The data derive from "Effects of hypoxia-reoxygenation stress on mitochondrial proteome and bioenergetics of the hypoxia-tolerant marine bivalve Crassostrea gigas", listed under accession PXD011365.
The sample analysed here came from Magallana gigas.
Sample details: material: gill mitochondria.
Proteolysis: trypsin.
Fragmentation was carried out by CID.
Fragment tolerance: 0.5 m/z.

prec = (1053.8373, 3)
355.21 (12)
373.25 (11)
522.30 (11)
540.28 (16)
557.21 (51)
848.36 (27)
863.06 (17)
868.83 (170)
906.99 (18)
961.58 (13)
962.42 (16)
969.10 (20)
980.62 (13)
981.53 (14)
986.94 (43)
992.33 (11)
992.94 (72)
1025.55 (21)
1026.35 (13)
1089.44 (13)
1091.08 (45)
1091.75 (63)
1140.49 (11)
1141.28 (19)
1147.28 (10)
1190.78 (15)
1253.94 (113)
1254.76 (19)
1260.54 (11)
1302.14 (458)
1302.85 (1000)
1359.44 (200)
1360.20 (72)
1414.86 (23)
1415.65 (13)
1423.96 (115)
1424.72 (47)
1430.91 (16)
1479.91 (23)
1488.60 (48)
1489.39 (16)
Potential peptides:
* AIEENPPEVMIELFDYDKFGSNEFLGR (0.90)
Modified residues: none | Mass error: -0.2 ppm | Bonds covered: 9 of 26 | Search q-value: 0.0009 | Neutral mass: 3158.490 Da | Order taken from the database: A1-I2, P7-V9, E12-L13, F14-R27
Labelled peaks: {"y14++": 848.36, "y16++": 969.10, "y17++": 1025.55, "y18++": 1091.08, "y21++": 1253.94, "y22++": 1302.14, "y22+++": 868.83, "y23++": 1359.44, "y24++": 1423.96, "y25++": 1488.60, "b5": 557.21}